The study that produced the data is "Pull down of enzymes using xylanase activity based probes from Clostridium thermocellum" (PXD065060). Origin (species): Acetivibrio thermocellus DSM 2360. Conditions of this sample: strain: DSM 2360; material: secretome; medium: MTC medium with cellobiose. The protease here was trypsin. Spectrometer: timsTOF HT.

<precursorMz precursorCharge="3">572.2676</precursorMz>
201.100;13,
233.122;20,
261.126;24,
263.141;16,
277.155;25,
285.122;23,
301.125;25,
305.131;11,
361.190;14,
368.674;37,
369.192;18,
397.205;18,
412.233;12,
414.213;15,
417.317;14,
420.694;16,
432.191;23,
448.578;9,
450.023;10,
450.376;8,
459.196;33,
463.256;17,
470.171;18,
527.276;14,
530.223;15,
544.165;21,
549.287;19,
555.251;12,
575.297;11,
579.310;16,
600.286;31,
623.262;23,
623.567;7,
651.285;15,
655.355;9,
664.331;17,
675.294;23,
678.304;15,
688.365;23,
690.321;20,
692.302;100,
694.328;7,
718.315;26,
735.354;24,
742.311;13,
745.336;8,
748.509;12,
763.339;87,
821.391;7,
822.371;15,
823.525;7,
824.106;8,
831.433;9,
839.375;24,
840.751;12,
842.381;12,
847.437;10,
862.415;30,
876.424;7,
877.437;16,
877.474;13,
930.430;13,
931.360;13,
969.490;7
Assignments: y2 (285.122); b2 (301.125); int. DALP (397.205); b3 (414.213); y3 (432.191); y10²⁺ (651.285); b5 (692.302); y5 (742.311); b6-H2O (745.336); b6 (763.339); y6 (839.375); b7 (876.424)
Top candidate: HYIYDALPYFFHE, near certain, 99%
Modified residues: none | Molecular formula: C86H107N17O21 | Precursor mass error: -1.0 ppm | Intensity explained: 30% | Backbone bonds with an ion: 8 of 12 | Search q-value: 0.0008 | Precursor neutral mass: 1713.781 Da